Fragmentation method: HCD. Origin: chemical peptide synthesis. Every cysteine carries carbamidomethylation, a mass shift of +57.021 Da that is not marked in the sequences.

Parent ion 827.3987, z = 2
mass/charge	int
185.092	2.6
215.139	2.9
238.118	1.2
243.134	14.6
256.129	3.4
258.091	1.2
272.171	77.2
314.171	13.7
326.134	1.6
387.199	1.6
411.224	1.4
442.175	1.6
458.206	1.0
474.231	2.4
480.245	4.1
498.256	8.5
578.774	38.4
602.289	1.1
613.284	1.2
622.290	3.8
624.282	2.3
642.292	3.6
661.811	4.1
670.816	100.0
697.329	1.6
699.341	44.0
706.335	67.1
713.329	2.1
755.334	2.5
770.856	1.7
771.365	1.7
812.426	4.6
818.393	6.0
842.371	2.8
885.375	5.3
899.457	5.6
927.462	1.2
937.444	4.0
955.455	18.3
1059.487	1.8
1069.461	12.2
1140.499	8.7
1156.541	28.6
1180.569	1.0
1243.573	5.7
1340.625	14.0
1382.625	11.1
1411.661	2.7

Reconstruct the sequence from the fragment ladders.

Precursor m/z 827.3987 at 2+ works out to 1652.783 Da neutral mass.

The y series goes from the C-terminus, and its starting value is water plus a proton (19.018):
y2 272.171: +253.153 = a gap that fits P + R (order open)
y3 387.199: +115.028 = D
y4 474.231: +87.032 = S
y5 602.289: +128.058 = Q
y6 699.341: +97.052 = P
y7 812.426: +113.085 = L/I
y8 899.457: +87.031 = S
y9 1059.487: +160.030 = C(+57.02)
y10 1156.541: +97.054 = P
y11 1243.573: +87.032 = S
y12 1340.625: +97.052 = P
y13 1411.661: +71.036 = A
MH+ - last y ion: 242.13 = a gap that fits E + L/I, or K + N (order open)

b ladder, starting at 1.007 for a proton, read from the N-terminus:
b2 243.134: +242.127 = a gap that fits E + L/I, or K + N (order open)
b3 314.171: +71.037 = A
b4 411.224: +97.053 = P
b5 498.256: +87.032 = S
b7 755.334: +257.078 = a gap that fits C(+57.02) + P (order open)
b8 842.371: +87.037 = S
b9 955.455: +113.084 = L/I
b11 1180.569: +225.114 = a gap that fits P + Q (order open)
b13 1382.625: +202.056 = a gap that fits D + S (order open)
Step from the last b ion to MH+ less water: 253.15 = a gap that fits P + R (order open)

Partial sequence: <242.127>APSPCSLPQSD<253.153>. L = Leu or Ile.

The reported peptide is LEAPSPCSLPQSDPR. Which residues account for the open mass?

LE accounts for the 242.127 gap (calc. 242.127).
PR accounts for the 253.153 gap (calc. 253.154).
The whole peptide comes to 1652.783 Da, against 1652.783 measured.

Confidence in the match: 99%
Annotated peaks: 185.09: internal PS | 215.14: a_2 | 238.12: internal APS-H2O | 243.13: b_2 | 256.13: internal APS | 258.09: internal PC | 272.17: y_2 | 314.17: b_3 | 387.20: y_3 | 411.22: b_4 | 442.18: internal PSPC | 458.21: internal PCSL | 474.23: y_4 | 480.25: b_5-H2O | 498.26: b_5 | 578.77: y_10²⁺ | 602.29: y_5 | 613.28: y_11-H2O²⁺ | 622.29: y_11²⁺ | 642.29: internal PSPCSL | 661.81: y_12-H2O²⁺ | 670.82: y_12²⁺ | 697.33: y_13-H2O²⁺ | 699.34: y_6 | 706.34: y_13²⁺ | 755.33: b_7 | 770.86: y_14²⁺ | 771.37: y_14²⁺ 13C | 812.43: y_7 | 818.39: precursor-H2O²⁺ | 842.37: b_8 | 899.46: y_8 | 927.46: a_9 | 937.44: b_9-H2O | 955.46: b_9 | 1059.49: y_9 | 1156.54: y_10 | 1180.57: b_11 | 1243.57: y_11 | 1340.63: y_12 | 1382.63: b_13 | 1411.66: y_13